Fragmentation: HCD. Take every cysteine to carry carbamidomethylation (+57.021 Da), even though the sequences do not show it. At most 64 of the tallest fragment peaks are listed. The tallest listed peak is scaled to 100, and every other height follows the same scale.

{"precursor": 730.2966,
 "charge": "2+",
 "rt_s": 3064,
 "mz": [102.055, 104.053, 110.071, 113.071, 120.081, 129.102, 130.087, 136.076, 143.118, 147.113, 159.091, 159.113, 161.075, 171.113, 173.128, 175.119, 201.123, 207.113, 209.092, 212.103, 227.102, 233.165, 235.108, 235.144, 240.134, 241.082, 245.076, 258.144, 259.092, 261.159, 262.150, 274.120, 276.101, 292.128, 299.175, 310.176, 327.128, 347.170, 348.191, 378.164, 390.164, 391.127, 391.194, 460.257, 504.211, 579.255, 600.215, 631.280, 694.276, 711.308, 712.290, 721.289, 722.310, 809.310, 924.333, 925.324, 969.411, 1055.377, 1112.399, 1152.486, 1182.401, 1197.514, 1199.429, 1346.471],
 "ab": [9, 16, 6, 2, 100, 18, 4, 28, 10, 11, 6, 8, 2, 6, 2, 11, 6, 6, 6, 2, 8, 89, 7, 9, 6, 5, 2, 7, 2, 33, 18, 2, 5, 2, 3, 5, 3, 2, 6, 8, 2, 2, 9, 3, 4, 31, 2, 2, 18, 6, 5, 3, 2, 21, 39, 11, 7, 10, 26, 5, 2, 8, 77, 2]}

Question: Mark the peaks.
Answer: imm. E (102.055); imm. M (104.053); imm. F (120.081); y1 (175.119); internal FS-CO (207.113); a2 (233.165); internal FS (235.108); b2 (261.159); y2 (262.150); internal FSG-H2O (274.120); internal SGM (276.101); internal FSG (292.128); b3 (348.191); internal SGMD (391.127); y3 (391.194); y5 (579.255); y11++ (600.215); y6 (694.276); parent-H2O++ (721.289); y7 (809.310); y8 (924.333); y9 (1055.377); y10 (1112.399); y11-NH3 (1182.401); y11 (1199.429)

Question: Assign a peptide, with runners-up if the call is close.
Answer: LFSGMDDDGMESR
Confidence: high, 99%

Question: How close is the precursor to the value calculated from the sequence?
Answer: Computed m/z 730.2950, giving +2.1 ppm error.